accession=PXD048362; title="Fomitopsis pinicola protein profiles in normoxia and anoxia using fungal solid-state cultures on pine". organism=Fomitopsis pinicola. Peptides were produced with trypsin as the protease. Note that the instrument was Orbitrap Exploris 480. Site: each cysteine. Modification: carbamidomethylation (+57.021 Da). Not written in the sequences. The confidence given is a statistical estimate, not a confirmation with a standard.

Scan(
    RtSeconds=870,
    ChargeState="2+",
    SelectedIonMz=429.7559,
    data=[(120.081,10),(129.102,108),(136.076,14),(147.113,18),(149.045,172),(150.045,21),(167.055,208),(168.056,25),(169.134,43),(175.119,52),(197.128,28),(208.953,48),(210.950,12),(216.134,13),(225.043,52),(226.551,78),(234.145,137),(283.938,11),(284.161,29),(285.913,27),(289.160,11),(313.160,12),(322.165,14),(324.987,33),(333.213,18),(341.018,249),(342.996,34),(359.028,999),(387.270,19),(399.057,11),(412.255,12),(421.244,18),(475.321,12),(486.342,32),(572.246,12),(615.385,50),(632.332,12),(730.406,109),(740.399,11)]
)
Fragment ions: y6 730.406, y1 175.119, y5 615.385, y4 486.342, y3 387.270, p-NH3++ 421.244, a2 216.134
Potential peptides:
1. KDEVVIR 0.90
Modified residues: none
Chemical formula: C37H67N11O12
Theoretical neutral mass: 857.4971 Da
Observed mass: 857.497 Da